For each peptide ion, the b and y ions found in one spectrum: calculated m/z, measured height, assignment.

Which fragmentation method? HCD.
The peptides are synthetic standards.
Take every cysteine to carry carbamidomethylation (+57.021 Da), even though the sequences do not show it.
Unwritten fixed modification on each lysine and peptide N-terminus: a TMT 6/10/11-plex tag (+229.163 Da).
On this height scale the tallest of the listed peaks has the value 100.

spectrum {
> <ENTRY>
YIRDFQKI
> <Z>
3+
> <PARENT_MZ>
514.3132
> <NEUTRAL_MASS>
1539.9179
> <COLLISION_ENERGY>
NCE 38
(132.102 15) "y1"; (331.713 20) "b3++"; (389.226 68) "b4++"; (393.234 51) "b1"; (489.360 100) "y2"; (506.318 49) "b2";
(518.311 11) "y6++"; (526.790 12) "b6++"; (574.853 21) "y7++"; (617.418 51) "y3"; (764.487 32) "y4"; (777.446 7) "b4";
(879.514 24) "y5"; (1052.573 9) "b6"
}

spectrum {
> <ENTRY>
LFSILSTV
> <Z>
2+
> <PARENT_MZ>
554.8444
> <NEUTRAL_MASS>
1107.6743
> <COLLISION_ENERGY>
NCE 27
(118.086 6) "y1"; (219.134 35) "y2"; (306.166 13) "y3"; (577.355 18) "b3"; (690.439 100) "b4"; (803.523 71) "b5";
(890.555 23) "b6"
}

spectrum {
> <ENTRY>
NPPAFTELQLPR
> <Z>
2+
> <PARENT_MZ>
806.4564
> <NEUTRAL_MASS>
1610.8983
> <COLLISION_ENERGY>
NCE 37
(175.119 6) "y1"; (272.172 15) "y2"; (344.213 100) "b1"; (385.256 5) "y3"; (441.266 11) "b2"; (513.314 5) "y4";
(586.327 5) "y10++"; (609.356 8) "b4"; (626.398 18) "y5"; (634.854 25) "y11++"; (755.441 6) "y6"; (756.424 11) "b5";
(856.489 9) "y7"; (857.472 7) "b6"; (986.514 11) "b7"; (1003.557 9) "y8"; (1074.594 9) "y9"; (1099.599 5) "b8";
(1171.647 21) "y10"; (1227.657 5) "b9"; (1268.700 48) "y11"; (1340.741 2) "b10"
}

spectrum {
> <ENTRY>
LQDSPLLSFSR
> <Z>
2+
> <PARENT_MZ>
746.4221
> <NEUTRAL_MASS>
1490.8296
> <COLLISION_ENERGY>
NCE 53
(175.119 57) "y1"; (262.151 13) "y2"; (343.254 54) "b1"; (409.219 10) "y3"; (471.313 29) "b2"; (496.251 15) "y4";
(586.340 100) "b3"; (609.336 6) "y5"; (673.372 55) "b4"; (770.425 9) "b5"; (819.472 6) "y7"; (883.509 11) "b6";
(906.504 13) "y8"
}

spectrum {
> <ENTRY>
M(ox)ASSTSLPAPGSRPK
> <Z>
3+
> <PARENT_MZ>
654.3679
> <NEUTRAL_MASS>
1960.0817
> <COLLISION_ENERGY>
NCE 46
(237.168 2) "y2++"; (315.218 3) "y3++"; (358.734 2) "y4++"; (376.276 16) "y1"; (377.206 10) "b1"; (387.245 1) "y5++";
(435.772 24) "y6++"; (448.243 6) "b2"; (473.328 100) "y2"; (519.817 42) "y8++"; (535.275 6) "b3"; (576.359 7) "y9++";
(619.875 6) "y10++"; (622.307 4) "b4"; (629.430 2) "y3"; (670.398 4) "y11++"; (713.914 4) "y12++"; (723.354 5) "b5";
(773.483 4) "y5"; (792.949 3) "y14++"; (870.536 37) "y6"; (941.573 13) "y7"; (1038.626 75) "y8"; (1151.710 6) "y9";
(1238.742 6) "y10"; (1339.790 3) "y11"; (1426.822 3) "y12"; (1513.854 2) "y13"; (1585.821 4) "b14"
}

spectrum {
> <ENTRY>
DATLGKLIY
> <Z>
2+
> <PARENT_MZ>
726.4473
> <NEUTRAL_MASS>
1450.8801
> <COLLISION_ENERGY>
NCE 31
(345.197 23) "b1"; (416.234 12) "b2"; (517.282 17) "b3"; (522.826 33) "b6++"; (579.368 68) "b7++"; (630.366 15) "b4";
(635.910 100) "b8++"; (687.387 5) "b5"; (765.507 4) "y4"; (822.529 19) "y5"; (935.613 10) "y6"; (1036.660 11) "y7";
(1044.645 2) "b6"; (1107.698 15) "y8"
}

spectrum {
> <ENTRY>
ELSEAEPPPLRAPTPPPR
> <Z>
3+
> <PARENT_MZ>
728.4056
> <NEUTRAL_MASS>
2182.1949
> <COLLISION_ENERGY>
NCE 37
(175.119 8) "y1"; (272.172 2) "y2"; (359.213 14) "b1"; (369.224 2) "y3"; (466.277 10) "y4"; (472.297 7) "b2";
(551.330 2) "y10++"; (559.329 6) "b3"; (599.856 6) "y11++"; (648.383 100) "y12++"; (664.378 8) "y6"; (688.371 21) "b4";
(724.901 5) "b11++"; (735.415 8) "y7"; (748.423 6) "y14++"; (759.409 23) "b5"; (760.420 8) "b12++"; (812.944 2) "y15++";
(856.460 5) "y16++"; (859.470 15) "b14++"; (888.451 55) "b6"; (913.002 8) "y17++"; (985.504 2) "b7"; (1005.049 3) "b17++";
(1101.653 2) "y10"; (1198.705 1) "y11"; (1295.758 2) "y12"
}

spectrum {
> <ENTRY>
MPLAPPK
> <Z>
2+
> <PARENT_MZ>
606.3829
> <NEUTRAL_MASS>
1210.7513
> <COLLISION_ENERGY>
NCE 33
(321.213 2) "y4++"; (361.211 92) "b1"; (376.276 23) "y1"; (426.281 6) "y6++"; (458.263 4) "b2"; (473.328 13) "y2";
(570.381 100) "y3"; (571.348 14) "b3"; (641.418 19) "y4"; (642.385 37) "b4"; (754.502 3) "y5"; (851.555 47) "y6"
}